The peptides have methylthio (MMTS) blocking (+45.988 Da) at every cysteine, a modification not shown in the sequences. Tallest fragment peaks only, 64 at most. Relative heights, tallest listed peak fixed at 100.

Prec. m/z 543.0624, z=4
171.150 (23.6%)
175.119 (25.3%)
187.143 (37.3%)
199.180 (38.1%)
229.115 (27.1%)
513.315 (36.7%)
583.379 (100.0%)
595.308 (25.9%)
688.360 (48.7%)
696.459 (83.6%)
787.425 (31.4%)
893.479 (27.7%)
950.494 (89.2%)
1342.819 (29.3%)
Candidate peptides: {"KLIIDLATLTHYVSGPNSVK": "90%"}
Modified residues: none; Chemical formula: C99H165N25O29; Calculated mass: 2168.2205 Da; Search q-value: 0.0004; Organism: Saccharomyces cerevisiae; Observed mass: 2168.220 Da
Peaks accounted for:
171.150 (23.6%) <n/a>
175.119 (25.3%) <n/a>
187.143 (37.3%) <n/a>
199.180 (38.1%) <n/a>
229.115 (27.1%) <int(ID)>
513.315 (36.7%) <n/a>
583.379 (100.0%) <b5>
595.308 (25.9%) <n/a>
688.360 (48.7%) <y7>
696.459 (83.6%) <b6>
787.425 (31.4%) <y8>
893.479 (27.7%) <n/a>
950.494 (89.2%) <y9>
1342.819 (29.3%) <n/a>

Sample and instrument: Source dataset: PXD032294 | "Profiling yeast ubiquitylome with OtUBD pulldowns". Species sampled: Saccharomyces cerevisiae. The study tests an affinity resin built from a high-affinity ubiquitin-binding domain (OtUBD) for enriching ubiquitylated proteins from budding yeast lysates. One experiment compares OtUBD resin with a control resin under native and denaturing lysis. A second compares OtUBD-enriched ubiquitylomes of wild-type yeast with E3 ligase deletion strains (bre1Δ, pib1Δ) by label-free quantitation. The sample: material: whole cell lysate, affinity pulldown eluate; medium: YPD; time: mid-exponential phase. Protein cleavage by trypsin. Which instrument? Q Exactive.